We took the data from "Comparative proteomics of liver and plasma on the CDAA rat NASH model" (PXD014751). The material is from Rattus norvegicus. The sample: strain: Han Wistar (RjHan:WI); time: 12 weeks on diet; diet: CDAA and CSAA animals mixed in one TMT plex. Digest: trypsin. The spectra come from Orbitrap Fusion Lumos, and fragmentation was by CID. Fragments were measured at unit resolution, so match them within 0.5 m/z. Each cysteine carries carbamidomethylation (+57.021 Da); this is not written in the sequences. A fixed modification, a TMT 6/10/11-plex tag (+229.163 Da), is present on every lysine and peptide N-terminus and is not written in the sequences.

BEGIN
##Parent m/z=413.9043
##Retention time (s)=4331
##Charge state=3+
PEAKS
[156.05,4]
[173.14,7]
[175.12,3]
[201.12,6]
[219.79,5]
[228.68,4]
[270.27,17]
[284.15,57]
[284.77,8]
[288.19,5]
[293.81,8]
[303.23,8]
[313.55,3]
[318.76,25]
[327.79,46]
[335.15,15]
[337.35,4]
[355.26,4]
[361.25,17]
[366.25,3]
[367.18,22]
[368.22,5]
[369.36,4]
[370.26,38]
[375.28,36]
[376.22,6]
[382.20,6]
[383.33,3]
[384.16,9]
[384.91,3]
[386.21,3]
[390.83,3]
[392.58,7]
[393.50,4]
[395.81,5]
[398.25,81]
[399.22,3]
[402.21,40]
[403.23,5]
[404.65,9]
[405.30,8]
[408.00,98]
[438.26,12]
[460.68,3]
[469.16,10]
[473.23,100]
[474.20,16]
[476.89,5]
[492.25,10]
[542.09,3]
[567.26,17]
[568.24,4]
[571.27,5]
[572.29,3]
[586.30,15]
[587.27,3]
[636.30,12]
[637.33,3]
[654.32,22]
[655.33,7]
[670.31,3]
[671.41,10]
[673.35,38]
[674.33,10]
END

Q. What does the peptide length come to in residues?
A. It contains 9 residues.

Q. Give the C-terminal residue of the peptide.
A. Arginine (R)

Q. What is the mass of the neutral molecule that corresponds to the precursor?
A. From (m/z − 1.00728) × 3 we get 1238.691 Da.

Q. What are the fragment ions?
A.
mz,ion
175.12,y1 +R
288.19,y2 +I
402.21,y3 +N
473.23,y4 +A
586.30,y5 +I
293.81,y5++
673.35,y6 +S
337.35,y6++
367.18,b1 +H
438.26,b2 +A
567.26,b3 +E
284.15,b3++
654.32,b4 +S
327.79,b4++
636.30,b4-H2O
318.76,b4-H2O++
375.28,b5-H2O++
384.16,b5++ or y3-H2O
408.00,precursor-H2O+++
368.22,b1 isotope
403.23,y3 isotope
474.20,y4 isotope
568.24,b3 isotope
587.27,y5 isotope
637.33,b4-H2O isotope
674.33,y6 isotope

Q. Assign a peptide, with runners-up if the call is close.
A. HAESIANIR (firm)

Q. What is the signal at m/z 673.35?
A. Assignment for m/z 673.35: y6, i.e. the last 6 residues (SIANIR), charge 1+.

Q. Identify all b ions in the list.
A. b1, b2, b3 and b4.

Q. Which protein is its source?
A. Pyruvate kinase PKLR (Pklr, P12928), residues 127 to 135.

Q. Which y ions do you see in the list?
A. y1, y2, y3, y4, y5 and y6.